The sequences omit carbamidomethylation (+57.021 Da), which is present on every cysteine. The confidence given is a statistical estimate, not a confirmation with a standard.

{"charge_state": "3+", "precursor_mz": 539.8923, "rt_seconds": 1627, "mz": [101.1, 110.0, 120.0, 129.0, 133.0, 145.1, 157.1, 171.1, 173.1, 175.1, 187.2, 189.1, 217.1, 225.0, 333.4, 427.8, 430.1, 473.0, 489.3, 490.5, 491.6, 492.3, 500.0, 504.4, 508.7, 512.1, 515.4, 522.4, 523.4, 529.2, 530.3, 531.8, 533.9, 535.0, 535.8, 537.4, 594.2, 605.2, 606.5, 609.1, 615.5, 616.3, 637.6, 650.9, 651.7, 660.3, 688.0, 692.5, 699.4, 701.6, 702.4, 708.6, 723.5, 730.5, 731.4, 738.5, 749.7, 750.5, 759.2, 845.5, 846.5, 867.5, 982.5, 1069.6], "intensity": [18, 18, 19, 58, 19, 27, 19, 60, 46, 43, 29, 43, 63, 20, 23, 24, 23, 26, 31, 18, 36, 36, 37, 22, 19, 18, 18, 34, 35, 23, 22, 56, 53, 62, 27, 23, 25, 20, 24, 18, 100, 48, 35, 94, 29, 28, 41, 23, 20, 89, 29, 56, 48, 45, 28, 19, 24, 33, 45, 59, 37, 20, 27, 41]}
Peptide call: TDTACSHDSSFSFR (99%)
Modified residues: only the fixed ones
Elemental formula: C66H96N20O26S
Calculated mass: 1616.6525 Da
Precursor error: +1.6 ppm
Matched intensity: 43%
From protein: Kinesin motor domain-containing protein (TGME49_267370, S8EYX5)
Species: Toxoplasma gondii
Measured neutral mass: 1616.655 Da
Residues the ladder does not order: S12-F13
Peak identities: y1 (175.1), y6 (730.5), y7 (845.5), y8 (982.5), y8++ (491.6), y9 (1069.6), y10++ (615.5), y11++ (650.9), y12++ (701.6), y13++ (759.2), b2 (217.1), b10++ (531.8), b11++ (605.2), y1-H2O (157.1), y10-H2O++ (606.5), y12-H2O++ (692.5), a2 (189.1), precursor-H2O+++ (533.9), immonium H (110.0), y6 13C (731.4), y7 13C (846.5)

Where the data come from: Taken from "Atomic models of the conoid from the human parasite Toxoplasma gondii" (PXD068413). The sample was obtained from Toxoplasma gondii. Digestion: trypsin. Which instrument? Orbitrap Eclipse. Fragments were measured at unit resolution, so match them within 0.5 m/z.